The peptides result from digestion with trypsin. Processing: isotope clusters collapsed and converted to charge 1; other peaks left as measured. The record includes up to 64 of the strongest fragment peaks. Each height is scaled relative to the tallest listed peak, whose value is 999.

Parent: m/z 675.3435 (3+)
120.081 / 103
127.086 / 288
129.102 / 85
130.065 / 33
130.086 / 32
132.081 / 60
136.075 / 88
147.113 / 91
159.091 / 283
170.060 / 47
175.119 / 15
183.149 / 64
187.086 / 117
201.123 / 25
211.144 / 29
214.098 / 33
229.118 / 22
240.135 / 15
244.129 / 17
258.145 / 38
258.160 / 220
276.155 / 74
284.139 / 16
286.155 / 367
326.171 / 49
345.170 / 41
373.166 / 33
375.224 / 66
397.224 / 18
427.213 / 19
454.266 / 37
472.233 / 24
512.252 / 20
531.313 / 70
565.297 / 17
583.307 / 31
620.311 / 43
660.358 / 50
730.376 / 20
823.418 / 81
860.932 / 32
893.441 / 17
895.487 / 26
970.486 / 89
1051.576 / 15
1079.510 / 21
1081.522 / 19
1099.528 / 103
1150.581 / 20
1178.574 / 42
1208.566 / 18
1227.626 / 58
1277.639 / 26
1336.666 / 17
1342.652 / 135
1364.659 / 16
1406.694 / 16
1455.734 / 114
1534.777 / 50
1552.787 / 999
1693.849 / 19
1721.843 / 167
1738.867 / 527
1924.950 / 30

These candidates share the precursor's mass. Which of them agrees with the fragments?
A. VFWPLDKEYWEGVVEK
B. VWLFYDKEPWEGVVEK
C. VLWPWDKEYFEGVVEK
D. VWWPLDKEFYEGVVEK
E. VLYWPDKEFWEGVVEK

The answer is D.

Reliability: 99%
Labelled peaks: y13 1552.79, y14 1738.87, b2 286.16, imm(W) 159.09, a2 258.16, y14-NH3 1721.84, y11 1342.65, y12 1455.73, y9 1099.53, imm(F) 120.08, y1 147.11, y8 970.49, imm(Y) 136.08, y1-H2O 129.10, y7 823.42, y2 276.16, y5 531.31, y3 375.22, int. PL-CO 183.15, y10 1227.63, y13-H2O 1534.78, y6 660.36, int. PLD 326.17, int. WW-CO 345.17, y2-H2O 258.15, int. PLDK 454.27, int. WW 373.17, y14-H2O 2+ 860.93, y1-NH3 130.09, int. PLDKE 583.31, y15 1924.95, int. PL 211.14, int. LD-CO 201.12, b3 472.23, int. LD 229.12, int. WPLD 512.25, int. PLDKEF 730.38, y9-H2O 1081.52, int. WPL 397.22, a10 1336.67, int. DK 244.13, int. WP 284.14, b10 1364.66